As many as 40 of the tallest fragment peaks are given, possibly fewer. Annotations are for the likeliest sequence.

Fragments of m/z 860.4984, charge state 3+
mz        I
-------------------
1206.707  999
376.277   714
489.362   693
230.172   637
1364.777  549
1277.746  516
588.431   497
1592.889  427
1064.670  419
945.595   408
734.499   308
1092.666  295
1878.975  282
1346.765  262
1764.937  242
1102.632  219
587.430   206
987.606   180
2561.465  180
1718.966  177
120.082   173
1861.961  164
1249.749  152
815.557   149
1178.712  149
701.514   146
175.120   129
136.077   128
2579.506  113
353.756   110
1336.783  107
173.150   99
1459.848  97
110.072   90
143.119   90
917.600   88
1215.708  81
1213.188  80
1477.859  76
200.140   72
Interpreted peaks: {"b6": 1206.71, "y1": 376.28, "y2": 489.36, "cleaved tag": 230.17, "b8": 1364.78, "b7": 1277.75, "y3": 588.43, "b10": 1592.89, "a5": 1064.67, "b4": 945.60, "b2": 734.50, "b5": 1092.67, "b13": 1878.98, "b8-H2O": 1346.77, "b12": 1764.94, "y8": 1102.63, "b1": 587.43, "y7": 987.61, "imm(F)": 120.08, "b13-NH3": 1861.96, "a7": 1249.75, "y5": 815.56, "a6": 1178.71, "y4": 701.51, "a8": 1336.78, "b9-H2O": 1459.85, "a4": 917.60, "y9": 1215.71, "b9": 1477.86}
Best candidate: [TMT6plex]-K[TMT6plex]FPNFNASLDGDNLVLK[TMT6plex] (very strong)
Modifications: a TMT 6/10/11-plex tag on the N-terminus, a TMT 6/10/11-plex tag on K1 and a TMT 6/10/11-plex tag on K17
Molecular formula: C110[13C]12H194N25[15N]3O32
Calculated monoisotopic mass: 2578.4728 Da
Precursor mass error: +0.2 ppm
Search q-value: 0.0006
Observed mass: 2578.473 Da
Residues the ladder does not order: P3-N4, G11-D12

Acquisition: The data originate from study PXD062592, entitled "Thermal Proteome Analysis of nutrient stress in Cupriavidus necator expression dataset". Sampled organism(s): Cupriavidus necator H16. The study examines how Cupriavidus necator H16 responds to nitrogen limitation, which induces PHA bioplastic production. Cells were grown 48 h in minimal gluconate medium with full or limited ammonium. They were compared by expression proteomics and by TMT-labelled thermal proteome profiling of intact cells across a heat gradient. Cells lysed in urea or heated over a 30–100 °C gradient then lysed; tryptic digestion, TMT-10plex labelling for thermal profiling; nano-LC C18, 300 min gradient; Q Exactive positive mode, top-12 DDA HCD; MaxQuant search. Sample details: strain: H16; material: cells. Peptides were generated by digestion with trypsin. MS instrument: Q Exactive. Peaks come from MaxQuant's processed lists, in which most multiply charged fragments are given as 1+.